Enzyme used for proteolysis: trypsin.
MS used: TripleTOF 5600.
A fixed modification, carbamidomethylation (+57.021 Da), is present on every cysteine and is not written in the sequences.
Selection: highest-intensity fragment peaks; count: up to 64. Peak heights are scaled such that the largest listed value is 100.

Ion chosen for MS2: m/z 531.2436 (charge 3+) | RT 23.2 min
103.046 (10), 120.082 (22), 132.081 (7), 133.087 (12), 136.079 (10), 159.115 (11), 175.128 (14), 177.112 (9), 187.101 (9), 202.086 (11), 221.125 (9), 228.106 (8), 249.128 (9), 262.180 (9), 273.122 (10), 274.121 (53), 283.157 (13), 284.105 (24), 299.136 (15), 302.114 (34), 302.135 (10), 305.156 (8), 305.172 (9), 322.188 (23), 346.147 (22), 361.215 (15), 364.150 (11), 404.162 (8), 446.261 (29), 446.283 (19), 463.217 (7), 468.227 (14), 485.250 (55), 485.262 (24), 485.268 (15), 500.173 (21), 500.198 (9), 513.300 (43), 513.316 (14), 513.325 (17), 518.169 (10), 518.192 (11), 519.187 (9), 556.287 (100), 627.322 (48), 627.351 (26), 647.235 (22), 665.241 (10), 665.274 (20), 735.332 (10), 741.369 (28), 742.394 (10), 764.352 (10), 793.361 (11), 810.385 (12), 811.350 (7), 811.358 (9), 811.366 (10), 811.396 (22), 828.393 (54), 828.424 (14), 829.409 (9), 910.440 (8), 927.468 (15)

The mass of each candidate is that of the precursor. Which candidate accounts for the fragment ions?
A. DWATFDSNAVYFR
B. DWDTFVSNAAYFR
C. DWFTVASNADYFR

The answer is B.

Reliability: firm, 99%
Interpreted peaks: 556.287 (y4), 485.250 (y3), 828.393 (y7), 274.121 (a2), 627.322 (y5), 302.114 (b2), 741.369 (y6), 284.105 (b2-18), 322.188 (y2), 120.082 (imm(F)), 500.173 (b4-18), 927.468 (y8), 468.227 (y3-17), 810.385 (y7-18), 364.150 (DTF internal), 518.192 (b4), 811.366 (y7-17), 910.440 (y8-17), 463.217 (DTFV internal)